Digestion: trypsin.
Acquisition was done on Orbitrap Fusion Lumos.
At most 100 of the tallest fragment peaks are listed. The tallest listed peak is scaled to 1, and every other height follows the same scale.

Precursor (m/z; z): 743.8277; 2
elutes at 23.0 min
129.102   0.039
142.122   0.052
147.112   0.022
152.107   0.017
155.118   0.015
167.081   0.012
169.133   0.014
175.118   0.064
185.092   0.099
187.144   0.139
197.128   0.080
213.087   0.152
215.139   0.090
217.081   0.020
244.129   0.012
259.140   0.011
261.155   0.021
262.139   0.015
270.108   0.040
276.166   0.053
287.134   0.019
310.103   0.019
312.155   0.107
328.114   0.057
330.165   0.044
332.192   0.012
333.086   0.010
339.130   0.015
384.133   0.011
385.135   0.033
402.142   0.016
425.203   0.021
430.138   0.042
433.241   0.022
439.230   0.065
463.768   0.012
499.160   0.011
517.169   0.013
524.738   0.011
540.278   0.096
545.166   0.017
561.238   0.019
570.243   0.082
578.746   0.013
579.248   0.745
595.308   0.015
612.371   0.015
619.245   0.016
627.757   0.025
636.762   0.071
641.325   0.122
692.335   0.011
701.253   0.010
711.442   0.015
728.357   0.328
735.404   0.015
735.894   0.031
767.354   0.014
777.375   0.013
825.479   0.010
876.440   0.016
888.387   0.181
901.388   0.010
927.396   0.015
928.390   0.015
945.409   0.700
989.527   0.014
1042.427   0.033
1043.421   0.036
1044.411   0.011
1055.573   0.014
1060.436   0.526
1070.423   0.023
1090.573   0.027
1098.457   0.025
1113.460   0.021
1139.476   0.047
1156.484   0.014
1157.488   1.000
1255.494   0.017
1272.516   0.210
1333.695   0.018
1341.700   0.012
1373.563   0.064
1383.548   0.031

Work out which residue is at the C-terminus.
Arginine [R].

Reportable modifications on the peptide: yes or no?
Yes. Present: deamidation on N5 and carbamidomethylation on C7.

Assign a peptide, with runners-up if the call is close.
ITDPN[Deamidated]GC[Carbamidomethyl]STTYTR
Estimated confidence: 99%
Other contenders: none close

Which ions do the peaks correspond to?
y_1 +R	175.118
y_2 +T	276.166
y_3 +Y	439.230
y_4 +T	540.278
y_5 +T	641.325
y_6 +S	728.357
y_7 +C[Carbamidomethyl]	888.387
y_8 +G	945.409
y_9 +N[Deamidated]	1060.436
y_10 +P	1157.488
y_10++	579.248
y_11 +D	1272.516
y_11++	636.762
y_12 +T	1373.563
b_2 +IT	215.139
b_3 +D	330.165
y_2-NH3	259.140
y_8-H2O	927.396
y_8-NH3	928.390
y_9-H2O	1042.427
y_10-H2O	1139.476
y_10-H2O++	570.243
y_11-NH3	1255.494
y_11-H2O++	627.757
b_2-H2O	197.128
b_3-H2O	312.155
a_2	187.144
int(DP-CO)	185.092
int(DP)	213.087
int(TD)	217.081
int(PN[Deamidated]G)	270.108
int(DPN[Deamidated])	328.114
int(N[Deamidated]GC[Carbamidomethyl])	333.086
int(DPN[Deamidated]G)	385.135
int(PN[Deamidated]GC[Carbamidomethyl])	430.138
int(PN[Deamidated]GC[Carbamidomethyl]S)	517.169
y_9-H2O M+1	1043.421

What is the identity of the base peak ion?
Ion y_10 is the peak at m/z 1157.488: the last 10 residues (PNGCSTTYTR), charge 1+.

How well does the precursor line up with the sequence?
The deviation from the calculated m/z of 743.8276 is +0.2 ppm.